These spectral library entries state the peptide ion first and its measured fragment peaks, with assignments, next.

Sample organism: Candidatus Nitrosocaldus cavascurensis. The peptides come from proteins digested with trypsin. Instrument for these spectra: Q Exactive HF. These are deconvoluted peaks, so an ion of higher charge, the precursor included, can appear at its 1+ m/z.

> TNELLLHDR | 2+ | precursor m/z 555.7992
84.05 32 immonium E-H2O
86.10 235 immonium L/I
87.06 28 immonium N
102.06 35 immonium E
110.07 40 immonium H
113.03 51
120.08 24
129.07 111
129.10 30
136.08 29
143.08 27
158.96 26
171.08 60
172.07 52
175.12 352 y1
181.06 48
188.10 62 a2
191.08 28
198.09 37 b2-H2O
199.07 97 b2-NH3
215.14 38 internal EL-CO
216.10 557 b2
219.08 26
243.13 34 internal EL
244.09 97 internal NE
251.15 23 internal LH
290.15 143 y2
300.12 23
317.14 32 a3
327.13 52 b3-H2O
328.11 178 b3-NH3
345.14 505 b3
357.18 58 internal NEL
395.19 47
410.18 51 y3-NH3
413.20 166
427.21 437 y3
430.23 27 a4
440.21 32 b4-H2O
441.20 95 b4-NH3
458.23 144 b4
519.29 31
523.26 36 y4-NH3
526.29 30
540.29 799 y4
546.79 23 prec-H2O^2
571.31 48 b5
632.37 40
636.35 37 y5-NH3
653.37 999 y5
663.36 51
749.43 28 y6-NH3
761.41 40
766.46 630 y6
877.49 178 y7-H2O
892.45 41
895.50 578 y7
973.52 29
975.49 29
992.52 41 y8-NH3
1009.54 156 y8
1020.51 147
1093.57 81
1110.58 311
Confidence in the match: high, 99%

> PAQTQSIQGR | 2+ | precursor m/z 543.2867
79.16 50
84.04 102 immonium Q-NH3
84.08 129
86.10 112 immonium L/I
87.06 128
93.79 45
101.07 400 immonium Q
110.07 73
112.09 58 immonium R-NH3
129.10 207
141.10 497 a2
147.11 80
158.96 565
159.08 91
164.92 63
169.10 382 b2
175.12 78 y1
176.32 48
186.12 79
200.10 66 internal AQ
211.10 166
230.11 57 internal QT
232.14 176 y2
244.16 83
269.16 100 a3
273.12 107
297.16 432 b3
303.88 59
329.91 54
334.89 65
337.37 48
360.20 270 y3
386.21 61 y7-H2O^2
397.69 52
398.20 97 b4
405.22 52
410.87 117
428.88 268
429.78 64
429.81 94
441.23 52
447.82 349
449.82 60
473.28 116 y4
480.23 252
485.75 61 y9-H2O^2
486.27 79
524.79 206
529.19 68
535.27 226
535.76 93
560.31 424 y5
615.31 101
688.37 475 y6
714.38 240
789.42 999 y7
870.42 83
899.47 346 y8-H2O
900.45 132 y8-NH3
917.48 652 y8
988.51 616 y9
1004.51 66
1067.55 231
1085.57 659 prec
Confidence in the match: high, 99%